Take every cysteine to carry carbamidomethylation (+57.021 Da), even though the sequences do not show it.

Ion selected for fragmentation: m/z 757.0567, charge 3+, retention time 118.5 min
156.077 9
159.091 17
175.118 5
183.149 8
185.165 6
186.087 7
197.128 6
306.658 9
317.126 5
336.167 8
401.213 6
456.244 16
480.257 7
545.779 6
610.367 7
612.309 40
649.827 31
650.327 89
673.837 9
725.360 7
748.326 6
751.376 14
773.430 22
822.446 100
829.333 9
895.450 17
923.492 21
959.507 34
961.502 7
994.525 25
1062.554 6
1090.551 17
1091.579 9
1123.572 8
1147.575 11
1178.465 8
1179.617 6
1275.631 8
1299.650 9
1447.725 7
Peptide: SAVRPVYWMGQATPIPNPER (0.99)
Chemical formula: C102H157N29O28S
Calculated monoisotopic mass: 2268.1474 Da
Precursor error: +0.4 ppm
Intensity explained: 61%
Backbone bonds with an ion: 11 of 19
Protein: Isocitrate dehydrogenase [NADP] (icd, O67480)
Location: 136-155
Taxon: Aquifex aeolicus
Neutral mass: 2268.148 Da
Termini: one end was not made by the enzyme
Fragment annotation: 159.091 = immonium W, 175.118 = y1, 186.087 = internal-GQ, 197.128 = internal-PV, 306.658 = y5++, 317.126 = internal-MGQ, 401.213 = y3, 480.257 = b8++, 545.779 = b9++, 610.367 = b6, 612.309 = y5, 673.837 = b12++, 751.376 = prec-NH3+++, 773.430 = b7, 822.446 = y7, 923.492 = y8, 959.507 = b8, 994.525 = y9, 1062.554 = a9, 1090.551 = b9, 1147.575 = b10, 1179.617 = y11, 1275.631 = b11, 1447.725 = b13

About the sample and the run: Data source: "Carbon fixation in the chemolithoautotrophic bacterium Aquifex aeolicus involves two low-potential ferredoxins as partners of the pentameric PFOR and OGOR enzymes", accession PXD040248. Sample organism: Aquifex aeolicus. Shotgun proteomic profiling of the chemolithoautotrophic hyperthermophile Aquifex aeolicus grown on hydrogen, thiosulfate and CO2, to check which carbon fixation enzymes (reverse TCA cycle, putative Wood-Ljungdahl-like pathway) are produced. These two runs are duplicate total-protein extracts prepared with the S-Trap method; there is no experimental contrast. Sample details: strain: VF5; material: cells; medium: SME mineral medium with thiosulfate under H2/CO2; time: late exponential phase; extract: total protein extract (5% SDS), S-Trap digestion. The peptides result from digestion with trypsin. Peptides were fragmented with HCD and the spectra were recorded on Q Exactive.